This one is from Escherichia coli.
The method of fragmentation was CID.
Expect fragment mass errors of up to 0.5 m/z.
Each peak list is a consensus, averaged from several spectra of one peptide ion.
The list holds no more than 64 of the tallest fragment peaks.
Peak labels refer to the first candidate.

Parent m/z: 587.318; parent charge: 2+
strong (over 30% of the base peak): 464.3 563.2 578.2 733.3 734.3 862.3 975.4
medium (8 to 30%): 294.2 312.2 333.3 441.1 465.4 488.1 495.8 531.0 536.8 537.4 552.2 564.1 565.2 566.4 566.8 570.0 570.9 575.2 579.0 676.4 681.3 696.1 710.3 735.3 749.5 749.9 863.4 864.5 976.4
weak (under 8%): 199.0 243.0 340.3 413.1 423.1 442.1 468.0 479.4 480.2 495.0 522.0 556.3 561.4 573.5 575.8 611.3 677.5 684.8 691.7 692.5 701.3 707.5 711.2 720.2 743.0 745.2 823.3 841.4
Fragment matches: 733.3 y7+, 563.2 y5+, 464.3 y4+, 862.3 y8+, 734.3 y7+ iso1, 578.2 p-H2O++, 975.4 y9+, 863.4 y8+ iso1, 536.8 y10++, 333.3 y3+, 441.1 b4+, 488.1 y9++, 676.4 y6+, 564.1 y5+ iso1, 312.2 b3+, 976.4 y9+ iso1, 710.3 b7+, 294.2 b3-H2O+, 465.4 y4+ iso1, 823.3 b8-H2O+, 611.3 b6+, 677.5 y6+ iso1, 423.1 b4-H2O+, 413.1 a4+, 442.1 b4+ iso1, 841.4 b8+, 711.2 b7+ iso1, 199.0 b2+
Best hit: TPLEGLVMGTR
Certainty: 0.99
Mods: none | Calculated mass: 1172.6223 Da | Matched intensity: 65% | Protein: Acetate kinase (ackA, P0A6A3) | Order not shown by the fragments: G9-R11